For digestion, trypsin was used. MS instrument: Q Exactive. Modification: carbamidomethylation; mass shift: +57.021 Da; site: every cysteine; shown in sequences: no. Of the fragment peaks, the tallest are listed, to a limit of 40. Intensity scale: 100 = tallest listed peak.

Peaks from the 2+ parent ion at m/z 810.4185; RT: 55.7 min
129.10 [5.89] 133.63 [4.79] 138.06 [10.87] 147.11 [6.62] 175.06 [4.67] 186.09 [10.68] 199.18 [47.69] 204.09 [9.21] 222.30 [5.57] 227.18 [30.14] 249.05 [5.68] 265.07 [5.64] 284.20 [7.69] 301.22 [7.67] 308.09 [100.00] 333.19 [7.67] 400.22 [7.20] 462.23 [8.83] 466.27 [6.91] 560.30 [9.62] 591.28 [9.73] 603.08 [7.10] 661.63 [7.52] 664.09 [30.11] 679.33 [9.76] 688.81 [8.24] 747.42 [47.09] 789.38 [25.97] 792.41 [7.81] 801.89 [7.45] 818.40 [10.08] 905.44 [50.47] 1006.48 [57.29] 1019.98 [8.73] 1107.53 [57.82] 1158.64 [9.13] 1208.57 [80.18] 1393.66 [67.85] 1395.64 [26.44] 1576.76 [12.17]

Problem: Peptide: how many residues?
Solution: The peptide is 15 residues long.

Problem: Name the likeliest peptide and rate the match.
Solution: ILGQTTTSNLEETGR
How sure: 99%

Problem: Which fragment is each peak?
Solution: 333.19 is y3+, 462.23 is y4+, 591.28 is y5+, 818.40 is y7+, 905.44 is y8+, 1006.48 is y9+, 1107.53 is y10+, 1208.57 is y11+, 1393.66 is y13+, 227.18 is b2+, 284.20 is b3+, 688.81 is y13-NH3++, 199.18 is a2+, 801.89 is precursor-NH3++, 186.09 is internal GQ

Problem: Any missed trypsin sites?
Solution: The peptide contains none.